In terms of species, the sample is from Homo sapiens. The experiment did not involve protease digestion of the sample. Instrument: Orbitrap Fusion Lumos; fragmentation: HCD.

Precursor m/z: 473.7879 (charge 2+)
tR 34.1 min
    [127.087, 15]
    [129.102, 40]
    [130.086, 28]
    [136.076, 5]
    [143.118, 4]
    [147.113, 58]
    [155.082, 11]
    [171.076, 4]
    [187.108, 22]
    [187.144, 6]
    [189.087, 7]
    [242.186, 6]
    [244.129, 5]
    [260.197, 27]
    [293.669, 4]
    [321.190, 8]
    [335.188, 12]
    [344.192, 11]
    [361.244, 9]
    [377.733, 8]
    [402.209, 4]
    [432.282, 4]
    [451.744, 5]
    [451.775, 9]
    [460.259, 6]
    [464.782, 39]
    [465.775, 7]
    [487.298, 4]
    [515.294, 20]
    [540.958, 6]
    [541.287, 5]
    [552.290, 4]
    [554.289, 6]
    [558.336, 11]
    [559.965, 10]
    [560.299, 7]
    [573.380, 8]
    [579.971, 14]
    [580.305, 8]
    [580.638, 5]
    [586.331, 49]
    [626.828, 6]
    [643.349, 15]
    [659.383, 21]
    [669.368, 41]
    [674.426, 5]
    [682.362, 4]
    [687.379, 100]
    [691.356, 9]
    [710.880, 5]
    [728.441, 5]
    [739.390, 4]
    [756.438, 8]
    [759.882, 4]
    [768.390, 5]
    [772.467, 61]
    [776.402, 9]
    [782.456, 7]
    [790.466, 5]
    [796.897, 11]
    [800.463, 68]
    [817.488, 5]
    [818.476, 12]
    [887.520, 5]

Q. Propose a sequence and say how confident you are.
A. RTSGLATLK (0.99)

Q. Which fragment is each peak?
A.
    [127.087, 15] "n/a"
    [129.102, 40] "y1-18"
    [130.086, 28] "y1-17"
    [136.076, 5] "n/a"
    [143.118, 4] "n/a"
    [147.113, 58] "y1"
    [155.082, 11] "n/a"
    [171.076, 4] "int(TS-18)"
    [187.108, 22] "n/a"
    [187.144, 6] "n/a"
    [189.087, 7] "int(TS)"
    [242.186, 6] "y2-18"
    [244.129, 5] "n/a"
    [260.197, 27] "y2"
    [293.669, 4] "b6(2+)"
    [321.190, 8] "n/a"
    [335.188, 12] "b7-18(2+)"
    [344.192, 11] "b7(2+)"
    [361.244, 9] "y3"
    [377.733, 8] "n/a"
    [402.209, 4] "b4"
    [432.282, 4] "y4"
    [451.744, 5] "n/a"
    [451.775, 9] "n/a"
    [460.259, 6] "n/a"
    [464.782, 39] "prec-18(2+)"
    [465.775, 7] "n/a"
    [487.298, 4] "a5"
    [515.294, 20] "b5"
    [540.958, 6] "n/a"
    [541.287, 5] "n/a"
    [552.290, 4] "n/a"
    [554.289, 6] "n/a"
    [558.336, 11] "a6"
    [559.965, 10] "n/a"
    [560.299, 7] "n/a"
    [573.380, 8] "n/a"
    [579.971, 14] "n/a"
    [580.305, 8] "n/a"
    [580.638, 5] "n/a"
    [586.331, 49] "b6"
    [626.828, 6] "n/a"
    [643.349, 15] "n/a"
    [659.383, 21] "a7"
    [669.368, 41] "b7-18"
    [674.426, 5] "n/a"
    [682.362, 4] "n/a"
    [687.379, 100] "b7"
    [691.356, 9] "n/a"
    [710.880, 5] "n/a"
    [728.441, 5] "n/a"
    [739.390, 4] "n/a"
    [756.438, 8] "n/a"
    [759.882, 4] "n/a"
    [768.390, 5] "n/a"
    [772.467, 61] "a8"
    [776.402, 9] "n/a"
    [782.456, 7] "b8-18"
    [790.466, 5] "y8"
    [796.897, 11] "n/a"
    [800.463, 68] "b8"
    [817.488, 5] "n/a"
    [818.476, 12] "n/a"
    [887.520, 5] "n/a"